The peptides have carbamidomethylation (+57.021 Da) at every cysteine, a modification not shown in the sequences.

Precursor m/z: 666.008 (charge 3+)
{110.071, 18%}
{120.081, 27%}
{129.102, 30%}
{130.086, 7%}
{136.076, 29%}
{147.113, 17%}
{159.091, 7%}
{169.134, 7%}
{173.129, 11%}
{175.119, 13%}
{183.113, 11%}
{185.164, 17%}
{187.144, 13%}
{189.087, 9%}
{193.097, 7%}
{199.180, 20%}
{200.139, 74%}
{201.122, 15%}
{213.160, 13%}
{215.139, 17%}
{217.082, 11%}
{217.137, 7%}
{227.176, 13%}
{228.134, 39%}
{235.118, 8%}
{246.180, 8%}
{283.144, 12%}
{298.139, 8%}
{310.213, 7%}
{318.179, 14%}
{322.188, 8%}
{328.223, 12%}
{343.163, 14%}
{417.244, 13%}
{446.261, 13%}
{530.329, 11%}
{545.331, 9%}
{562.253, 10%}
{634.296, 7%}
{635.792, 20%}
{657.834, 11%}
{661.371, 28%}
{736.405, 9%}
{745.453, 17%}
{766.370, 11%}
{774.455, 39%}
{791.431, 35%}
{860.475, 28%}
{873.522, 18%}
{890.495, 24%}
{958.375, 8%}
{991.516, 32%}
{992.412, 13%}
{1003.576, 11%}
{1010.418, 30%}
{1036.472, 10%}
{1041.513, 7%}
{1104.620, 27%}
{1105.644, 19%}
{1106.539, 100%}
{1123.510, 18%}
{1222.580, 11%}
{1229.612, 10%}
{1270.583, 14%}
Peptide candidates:
1. ELQDHADSNIVIMLVGNK (0.90)
Modified residues: none | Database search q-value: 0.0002 | Observed mass: 1995.002 Da
Explained peaks: y7 at 774.455 | b9 at 1010.418 | y1-H2O at 129.102 | y6 at 661.371 | b10 at 1123.510 | imm. H at 110.071 | y8 at 873.522 | y1 at 147.113 | a2 at 215.139 | y3 at 318.179 | y4 at 417.244 | b9-H2O at 992.412 | y5 at 530.329 | b11 at 1222.580 | b10++ at 562.253 | y1-NH3 at 130.086
Probable second peptide in the scan: ILTLVSEISVTR (2+), giving y1 at 175.119 | b2 at 227.176 | b3 at 328.223 | y7 at 791.431 | y8 at 890.495 | y9 at 1003.576 | y10 at 1104.620

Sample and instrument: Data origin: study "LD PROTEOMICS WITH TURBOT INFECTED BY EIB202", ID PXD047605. Organism(s): Scophthalmus maximus. The sample: material: liver lipid droplets; time: 48 hours post-injection; treatment: PBS injection (control). For digestion, trypsin was used. The instrument was Q Exactive HF, and the fragmentation method was HCD.